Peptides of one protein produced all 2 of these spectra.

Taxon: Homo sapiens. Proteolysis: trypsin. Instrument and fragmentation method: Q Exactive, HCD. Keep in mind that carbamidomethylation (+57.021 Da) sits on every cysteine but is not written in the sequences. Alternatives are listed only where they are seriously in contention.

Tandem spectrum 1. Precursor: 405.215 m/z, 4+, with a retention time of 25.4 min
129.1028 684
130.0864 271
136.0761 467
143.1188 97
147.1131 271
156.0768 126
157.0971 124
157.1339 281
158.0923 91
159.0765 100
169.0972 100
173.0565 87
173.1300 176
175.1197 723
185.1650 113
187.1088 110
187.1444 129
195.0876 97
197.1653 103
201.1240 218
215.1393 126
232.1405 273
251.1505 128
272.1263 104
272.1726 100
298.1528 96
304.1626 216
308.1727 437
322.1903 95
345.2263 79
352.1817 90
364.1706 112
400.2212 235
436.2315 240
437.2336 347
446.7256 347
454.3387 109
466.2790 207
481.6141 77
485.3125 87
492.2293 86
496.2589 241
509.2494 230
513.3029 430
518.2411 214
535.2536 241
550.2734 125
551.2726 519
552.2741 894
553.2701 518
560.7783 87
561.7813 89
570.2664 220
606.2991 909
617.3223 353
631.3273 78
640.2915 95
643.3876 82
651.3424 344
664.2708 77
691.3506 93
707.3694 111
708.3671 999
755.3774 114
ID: LGDVIEVHGKHEER
Conf.: secure, 99%
Fragment annotation: 143.12 -> a2, 158.09 -> y1-NH3, 175.12 -> y1, 272.13 -> internal GDV, 298.15 -> y7³⁺, 304.16 -> y2, 446.73 -> y7²⁺, 496.26 -> y8²⁺, 552.27 -> y9-NH3²⁺, 560.78 -> y9²⁺, 570.27 -> y4, 617.32 -> y10²⁺, 755.38 -> y6

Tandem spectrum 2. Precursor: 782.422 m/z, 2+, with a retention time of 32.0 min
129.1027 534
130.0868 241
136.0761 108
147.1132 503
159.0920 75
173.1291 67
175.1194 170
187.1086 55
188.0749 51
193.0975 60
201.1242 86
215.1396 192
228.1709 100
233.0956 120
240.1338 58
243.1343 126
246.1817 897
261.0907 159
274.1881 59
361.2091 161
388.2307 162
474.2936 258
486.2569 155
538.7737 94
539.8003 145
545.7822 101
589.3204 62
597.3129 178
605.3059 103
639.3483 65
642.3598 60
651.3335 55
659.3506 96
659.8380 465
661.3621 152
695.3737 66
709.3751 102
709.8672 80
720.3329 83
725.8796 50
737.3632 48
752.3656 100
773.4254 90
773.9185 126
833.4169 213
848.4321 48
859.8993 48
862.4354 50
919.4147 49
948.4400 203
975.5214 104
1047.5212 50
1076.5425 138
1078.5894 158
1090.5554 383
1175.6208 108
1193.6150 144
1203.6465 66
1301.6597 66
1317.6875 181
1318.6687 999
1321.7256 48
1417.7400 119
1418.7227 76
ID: LEKDRFSVN[Deamidated]LDVK
Conf.: secure, 99%
Fragment annotation: 129.10 -> y1-H2O, 130.09 -> y1-NH3, 147.11 -> y1, 187.11 -> internal SV, 215.14 -> a2, 228.17 -> y2-H2O, 243.13 -> b2, 246.18 -> y2, 361.21 -> y3, 474.29 -> y4, 486.26 -> b4, 539.80 -> y9²⁺, 545.78 -> b9²⁺, 589.32 -> y5, 597.31 -> y10²⁺, 642.36 -> b5, 659.84 -> b11²⁺, 661.36 -> y11²⁺, 709.38 -> b12²⁺, 725.88 -> y12²⁺, 773.43 -> p-H2O²⁺, 773.92 -> p-NH3²⁺, 975.52 -> b8, 1078.59 -> y9, 1090.56 -> b9, 1193.62 -> y10, 1203.65 -> b10, 1318.67 -> b11, 1321.73 -> y11, 1417.74 -> b12

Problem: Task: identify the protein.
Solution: Alpha-crystallin B chain (CRYAB, P02511).

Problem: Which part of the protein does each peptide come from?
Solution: LEKDRFSVNLDVK (70-82), LGDVIEVHGKHEER (94-107).

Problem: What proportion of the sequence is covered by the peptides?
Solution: The sequence coverage is 27 of 175 residues, equal to 15%.